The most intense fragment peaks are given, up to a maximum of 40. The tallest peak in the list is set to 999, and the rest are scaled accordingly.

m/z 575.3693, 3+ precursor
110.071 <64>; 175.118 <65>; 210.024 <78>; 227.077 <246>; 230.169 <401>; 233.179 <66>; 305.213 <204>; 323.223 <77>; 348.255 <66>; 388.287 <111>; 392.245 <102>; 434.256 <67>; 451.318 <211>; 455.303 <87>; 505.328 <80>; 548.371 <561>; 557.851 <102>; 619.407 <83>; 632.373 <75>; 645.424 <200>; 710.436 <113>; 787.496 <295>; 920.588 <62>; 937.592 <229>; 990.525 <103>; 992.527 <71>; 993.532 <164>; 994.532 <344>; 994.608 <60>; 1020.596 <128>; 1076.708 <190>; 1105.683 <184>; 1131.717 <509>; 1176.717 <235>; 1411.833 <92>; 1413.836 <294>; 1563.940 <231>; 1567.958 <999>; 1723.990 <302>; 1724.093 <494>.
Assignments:
- whole tag, 305.213
- b1, 434.256
- y1, 451.318
- y2, 548.371
- y3, 619.407
- y5, 787.496
- b3, 937.592
- b5, 1105.683
- b6, 1176.717
Peptide: [+304.2071]-EK[+304.2071]APAAPK[+304.2071]
Match probability: 98%
Other contenders: none in contention
Modified residues: a TMTpro tag on the N-terminus, a TMTpro tag on K2 and a TMTpro tag on K8
Molecular formula: C60[13C]21H137N13[15N]6O20
Theoretical neutral mass: 1723.0814 Da
Bonds covered: 5 of 7
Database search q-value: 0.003
Protein match: Neurexin-2 (Nrxn2, Q63374)
Position in protein: 1693-1700
Neutral mass: 1723.086 Da
Residues whose order the peaks leave open: K2-A3, P4-A5

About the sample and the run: Sampled organism(s): Rattus norvegicus. Conditions of this sample: material: primary neurons. Protease for the digest: trypsin. Measurements were performed with Orbitrap Exploris 480 as the instrument. Fragments with a clear isotope pattern were recalculated as singly charged ions.